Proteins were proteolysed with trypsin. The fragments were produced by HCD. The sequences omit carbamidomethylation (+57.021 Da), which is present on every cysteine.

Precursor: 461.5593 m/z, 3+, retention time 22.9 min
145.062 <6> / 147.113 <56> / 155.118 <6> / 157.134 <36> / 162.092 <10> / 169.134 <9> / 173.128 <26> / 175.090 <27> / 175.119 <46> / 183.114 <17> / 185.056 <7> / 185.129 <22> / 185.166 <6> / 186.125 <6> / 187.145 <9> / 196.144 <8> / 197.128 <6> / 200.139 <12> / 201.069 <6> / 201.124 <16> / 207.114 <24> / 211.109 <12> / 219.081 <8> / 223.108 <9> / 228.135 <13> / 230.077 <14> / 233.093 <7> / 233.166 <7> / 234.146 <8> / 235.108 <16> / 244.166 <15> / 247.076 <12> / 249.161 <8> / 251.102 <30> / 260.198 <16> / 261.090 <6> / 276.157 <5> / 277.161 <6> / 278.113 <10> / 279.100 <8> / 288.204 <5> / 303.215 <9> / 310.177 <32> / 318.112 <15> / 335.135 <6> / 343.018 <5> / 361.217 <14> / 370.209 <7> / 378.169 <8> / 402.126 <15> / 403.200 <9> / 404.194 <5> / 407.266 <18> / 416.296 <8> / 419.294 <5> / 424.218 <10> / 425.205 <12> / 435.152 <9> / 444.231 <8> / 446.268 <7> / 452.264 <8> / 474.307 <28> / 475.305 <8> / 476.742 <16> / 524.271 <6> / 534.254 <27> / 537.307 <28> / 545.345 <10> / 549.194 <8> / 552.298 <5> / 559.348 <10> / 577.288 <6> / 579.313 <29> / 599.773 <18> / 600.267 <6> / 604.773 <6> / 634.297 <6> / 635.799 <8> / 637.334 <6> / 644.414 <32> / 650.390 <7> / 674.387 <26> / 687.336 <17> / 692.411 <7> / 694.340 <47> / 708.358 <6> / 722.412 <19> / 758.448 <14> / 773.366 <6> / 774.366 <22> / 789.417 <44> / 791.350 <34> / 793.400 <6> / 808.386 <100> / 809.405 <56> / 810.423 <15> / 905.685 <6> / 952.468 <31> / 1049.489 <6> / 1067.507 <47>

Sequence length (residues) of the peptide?
A total of 11 residues.

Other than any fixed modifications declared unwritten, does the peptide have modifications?
No, none.

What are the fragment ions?
y_1 +R: 175.119
y_2 +K: 303.215
y_3 +L: 416.296
y_4 +E: 545.345
y_5 +E: 674.387
y_6 +D: 789.417
y_7 +Y: 952.468
y_7 2+: 476.742
y_8 +D: 1067.507
y_8 2+: 534.254
y_9 2+ +M: 599.773
b_2 +IA: 185.129
b_10 2+: 604.773
y_3-NH3 2+: 200.139
y_8-H2O: 1049.489
a_2: 157.134
internal-AMD: 318.112

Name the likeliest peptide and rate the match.
IAMDYDEELKR
Est. probability: 99%

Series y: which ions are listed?
y1, y2, y3, y4, y5, y6, y7, y8 and y9.

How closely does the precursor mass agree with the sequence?
Theoretical m/z 461.5589; mass error +0.9 ppm.

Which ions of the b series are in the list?
b2 and b10.